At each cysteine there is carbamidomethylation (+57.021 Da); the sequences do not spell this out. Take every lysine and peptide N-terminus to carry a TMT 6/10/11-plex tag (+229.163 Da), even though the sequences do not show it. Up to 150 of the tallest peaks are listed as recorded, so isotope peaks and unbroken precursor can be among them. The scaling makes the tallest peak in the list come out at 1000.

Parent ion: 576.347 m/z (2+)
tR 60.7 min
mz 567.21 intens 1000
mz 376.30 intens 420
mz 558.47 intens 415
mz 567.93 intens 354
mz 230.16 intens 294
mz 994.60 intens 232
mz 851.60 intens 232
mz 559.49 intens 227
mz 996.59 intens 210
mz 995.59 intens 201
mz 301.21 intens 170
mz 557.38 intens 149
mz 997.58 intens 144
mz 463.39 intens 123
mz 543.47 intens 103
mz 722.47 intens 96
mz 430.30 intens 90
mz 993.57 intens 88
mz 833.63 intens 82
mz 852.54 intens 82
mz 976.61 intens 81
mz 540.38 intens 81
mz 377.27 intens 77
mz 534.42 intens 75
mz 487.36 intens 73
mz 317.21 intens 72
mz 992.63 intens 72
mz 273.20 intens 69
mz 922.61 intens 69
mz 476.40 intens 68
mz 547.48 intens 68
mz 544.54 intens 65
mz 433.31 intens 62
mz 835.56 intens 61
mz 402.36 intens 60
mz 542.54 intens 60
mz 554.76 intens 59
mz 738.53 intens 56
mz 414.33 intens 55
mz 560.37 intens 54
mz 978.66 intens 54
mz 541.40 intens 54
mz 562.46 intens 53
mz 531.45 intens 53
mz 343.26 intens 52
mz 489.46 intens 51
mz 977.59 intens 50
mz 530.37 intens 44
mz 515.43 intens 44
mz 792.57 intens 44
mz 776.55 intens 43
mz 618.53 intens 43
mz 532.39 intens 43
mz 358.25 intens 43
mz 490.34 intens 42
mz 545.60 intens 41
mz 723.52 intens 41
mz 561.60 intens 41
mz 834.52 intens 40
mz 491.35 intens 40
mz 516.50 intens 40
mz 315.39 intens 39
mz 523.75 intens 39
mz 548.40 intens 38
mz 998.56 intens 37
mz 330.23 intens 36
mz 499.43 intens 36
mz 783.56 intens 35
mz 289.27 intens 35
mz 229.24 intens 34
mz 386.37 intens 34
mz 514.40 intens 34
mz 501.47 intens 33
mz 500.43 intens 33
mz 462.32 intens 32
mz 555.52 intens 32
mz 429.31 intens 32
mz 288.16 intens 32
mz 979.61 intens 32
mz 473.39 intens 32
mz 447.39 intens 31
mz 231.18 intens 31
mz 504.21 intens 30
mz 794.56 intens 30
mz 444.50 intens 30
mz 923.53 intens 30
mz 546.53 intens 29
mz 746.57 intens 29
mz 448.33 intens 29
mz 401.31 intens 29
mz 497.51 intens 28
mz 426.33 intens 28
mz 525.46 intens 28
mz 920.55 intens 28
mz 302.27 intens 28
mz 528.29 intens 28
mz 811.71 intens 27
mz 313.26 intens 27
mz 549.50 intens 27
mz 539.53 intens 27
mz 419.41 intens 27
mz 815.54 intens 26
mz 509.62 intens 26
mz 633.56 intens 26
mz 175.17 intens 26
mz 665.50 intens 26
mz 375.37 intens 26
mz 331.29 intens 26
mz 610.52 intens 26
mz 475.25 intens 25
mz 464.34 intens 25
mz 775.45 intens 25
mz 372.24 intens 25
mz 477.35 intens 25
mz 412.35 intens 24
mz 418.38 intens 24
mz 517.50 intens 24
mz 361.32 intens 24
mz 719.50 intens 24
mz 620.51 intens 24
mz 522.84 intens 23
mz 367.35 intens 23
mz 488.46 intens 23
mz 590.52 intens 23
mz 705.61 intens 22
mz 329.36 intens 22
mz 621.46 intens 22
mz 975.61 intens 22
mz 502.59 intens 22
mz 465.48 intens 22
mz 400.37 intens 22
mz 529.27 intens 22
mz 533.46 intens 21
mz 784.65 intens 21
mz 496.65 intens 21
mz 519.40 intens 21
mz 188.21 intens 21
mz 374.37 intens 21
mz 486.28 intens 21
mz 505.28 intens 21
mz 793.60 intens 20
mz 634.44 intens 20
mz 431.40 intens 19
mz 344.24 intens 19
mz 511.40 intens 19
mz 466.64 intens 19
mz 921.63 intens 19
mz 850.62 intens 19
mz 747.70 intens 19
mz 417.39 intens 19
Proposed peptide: SIGMTGK (almost certain)
PTMs: only the fixed ones; Elemental formula: C44[13C]8H92N10[15N]2O14S; Monoisotopic mass: 1150.6786 Da; Explained intensity: 25%; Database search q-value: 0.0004; From protein: Serine hydroxymethyltransferase (glyA, Q31RK5); Location: 325-331; Organism: Synechococcus elongatus; Order not shown by the fragments: none
Fragment ions:
m/z 567.21: prec-H2O^2
m/z 376.30: y1
m/z 722.47: y5
m/z 430.30: b2
m/z 377.27: y1 iso1
m/z 534.42: y3
m/z 487.36: b3
m/z 317.21: b1
m/z 433.31: y2
m/z 835.56: y6
m/z 402.36: a2
m/z 776.55: b6
m/z 723.52: y5 iso1
m/z 289.27: a1
m/z 412.35: b2-H2O
m/z 719.50: b5
m/z 488.46: b3 iso1
m/z 431.40: b2 iso1

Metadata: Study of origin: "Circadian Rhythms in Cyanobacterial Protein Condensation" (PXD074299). Material from Synechococcus elongatus PCC 7942 = FACHB-805 was analysed. The sample: strain: PCC 7942; time: dusk; extract: soluble supernatant fraction. The digestion used trypsin. MS/MS on Orbitrap Fusion Lumos, fragmentation by CID. MS2 resolution: low (0.5 m/z tolerance).